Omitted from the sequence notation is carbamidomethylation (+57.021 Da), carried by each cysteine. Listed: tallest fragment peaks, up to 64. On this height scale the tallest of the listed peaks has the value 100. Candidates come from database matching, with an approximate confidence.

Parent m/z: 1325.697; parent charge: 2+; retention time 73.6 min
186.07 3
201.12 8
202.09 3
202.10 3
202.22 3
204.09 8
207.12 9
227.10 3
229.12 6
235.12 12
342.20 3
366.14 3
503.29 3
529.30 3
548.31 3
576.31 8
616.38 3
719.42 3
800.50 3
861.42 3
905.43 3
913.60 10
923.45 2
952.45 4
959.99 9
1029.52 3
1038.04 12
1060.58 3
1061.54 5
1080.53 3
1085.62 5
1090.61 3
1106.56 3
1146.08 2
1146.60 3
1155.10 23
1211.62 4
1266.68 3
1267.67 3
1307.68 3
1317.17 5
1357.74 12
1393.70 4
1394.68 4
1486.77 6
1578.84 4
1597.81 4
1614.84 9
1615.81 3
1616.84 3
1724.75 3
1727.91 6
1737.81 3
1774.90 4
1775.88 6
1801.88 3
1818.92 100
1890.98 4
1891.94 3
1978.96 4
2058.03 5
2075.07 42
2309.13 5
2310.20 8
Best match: DIIPHPSYLQEGSQGDIALLQLSR (very strong)
Modified residues: none | Theoretical neutral mass: 2649.3762 Da | Matched intensity: 50% | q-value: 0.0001 | Source protein: Prostasin (PRSS8, Q16651) | Residues: 119-142 | Residues the ladder does not order: D1-I2, P6-S7, G12-Q14, G15-D16, A18-L19, Q21-R24
Assignments:
503.29  y4
616.38  y5
800.50  y7
913.60  y8
1085.62  y10
1357.74  y13
1486.77  y14
1614.84  y15
1727.91  y16
1890.98  y17
2075.07  y19
1038.04  y19++
1106.56  y20++
1155.10  y21++
1211.62  y22++
229.12  b2
342.20  b3
576.31  b5
923.45  b8
1737.81  b16
1597.81  y15-NH3
2058.03  y19-NH3
1029.52  y19-NH3++
1146.08  y21-H2O++
1146.60  b10-H2O
952.45  b18-H2O++
201.12  a2
1317.17  precursor-NH3++
207.12  internal PH-CO
235.12  internal PH

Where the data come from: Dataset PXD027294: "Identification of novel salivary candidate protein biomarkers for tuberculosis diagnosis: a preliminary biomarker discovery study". The biological material was derived from Homo sapiens. The sample: material: saliva. Digested with trypsin. Instrument and fragmentation method: Q Exactive, HCD.